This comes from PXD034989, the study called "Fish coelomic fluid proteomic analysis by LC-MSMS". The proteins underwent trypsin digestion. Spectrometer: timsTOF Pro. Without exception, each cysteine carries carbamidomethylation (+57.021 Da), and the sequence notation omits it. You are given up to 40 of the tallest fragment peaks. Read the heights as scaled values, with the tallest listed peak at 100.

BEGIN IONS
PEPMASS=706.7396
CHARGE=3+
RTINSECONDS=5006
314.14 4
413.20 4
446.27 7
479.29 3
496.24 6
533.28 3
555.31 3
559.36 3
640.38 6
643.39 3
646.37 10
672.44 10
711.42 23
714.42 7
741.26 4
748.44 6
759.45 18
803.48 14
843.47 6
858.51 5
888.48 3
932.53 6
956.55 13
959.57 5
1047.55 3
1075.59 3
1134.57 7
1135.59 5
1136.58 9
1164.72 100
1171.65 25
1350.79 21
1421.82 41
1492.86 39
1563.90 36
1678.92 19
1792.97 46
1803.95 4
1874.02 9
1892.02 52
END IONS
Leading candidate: LIVNDAAAADPVLNILRPSR
Posterior probability: 0.90
Modifications: none | Formula: C93H160N28O28 | Explained intensity: 67% | Bonds covered: 9 of 19 | Source protein: Ig-like domain-containing protein (A0A8C1JPC4) | Position in protein: 14-33 | Precursor neutral mass: 2117.197 Da
Peak identities: b5 at 555.31, y11++ at 640.38, y13++ at 711.42, y17-NH3++ at 888.48, y10 at 1164.72, y12 at 1350.79, y13 at 1421.82, y14 at 1492.86, y15 at 1563.90, y16 at 1678.92, y17 at 1792.97, y18-H2O at 1874.02, y18 at 1892.02